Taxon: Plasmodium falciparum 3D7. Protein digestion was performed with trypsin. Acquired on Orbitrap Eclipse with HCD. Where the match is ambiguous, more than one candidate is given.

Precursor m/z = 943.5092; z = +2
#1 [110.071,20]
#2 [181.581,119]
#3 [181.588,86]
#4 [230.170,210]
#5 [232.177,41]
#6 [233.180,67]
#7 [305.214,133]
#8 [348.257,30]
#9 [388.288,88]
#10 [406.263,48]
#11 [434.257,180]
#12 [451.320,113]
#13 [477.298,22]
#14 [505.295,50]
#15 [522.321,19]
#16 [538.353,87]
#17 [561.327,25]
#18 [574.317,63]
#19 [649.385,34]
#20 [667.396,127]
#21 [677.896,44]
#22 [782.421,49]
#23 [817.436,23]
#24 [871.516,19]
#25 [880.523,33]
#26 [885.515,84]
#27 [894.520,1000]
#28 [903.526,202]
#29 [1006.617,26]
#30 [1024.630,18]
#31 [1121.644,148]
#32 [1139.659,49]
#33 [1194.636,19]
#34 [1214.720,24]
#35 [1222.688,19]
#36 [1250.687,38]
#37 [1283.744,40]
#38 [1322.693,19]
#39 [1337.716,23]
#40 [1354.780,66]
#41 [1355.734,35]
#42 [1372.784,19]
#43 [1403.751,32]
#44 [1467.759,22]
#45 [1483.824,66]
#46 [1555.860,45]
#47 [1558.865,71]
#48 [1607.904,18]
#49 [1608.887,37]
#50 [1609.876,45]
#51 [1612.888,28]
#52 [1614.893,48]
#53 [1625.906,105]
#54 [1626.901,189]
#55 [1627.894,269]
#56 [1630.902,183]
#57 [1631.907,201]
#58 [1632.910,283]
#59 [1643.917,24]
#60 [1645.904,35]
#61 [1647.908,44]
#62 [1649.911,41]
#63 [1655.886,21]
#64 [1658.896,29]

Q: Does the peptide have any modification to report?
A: Yes. To be listed: a TMTpro tag on the N-terminus, phosphorylation on S3, a TMTpro tag on K4 and a TMTpro tag on K8.

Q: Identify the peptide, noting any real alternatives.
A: (+304.21)-EAS(+79.97)K(+304.21)DESK(+304.21)
Reliability: very strong

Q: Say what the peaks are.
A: precursor-H3PO4^2 (894.52), b1 (434.26), b5-H3PO4 (1121.64), whole tag (305.21), y3 (667.40), y1 (451.32), y2 (538.35), y7-H3PO4 (1354.78), b3-H3PO4 (574.32), b2 (505.30), y4 (782.42), a1 (406.26), y7-H3PO4^2 (677.90), y6-H3PO4 (1283.74), b6-H3PO4 (1250.69), y3-H2O (649.39), b4-H3PO4 (1006.62), b5-H3PO4^2 (561.33), y5 (1214.72), b7-H3PO4 (1337.72), a2 (477.30)

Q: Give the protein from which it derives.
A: STEEP1 domain-containing protein (PF3D7_1247200, Q8I4W0), residues 36 to 43.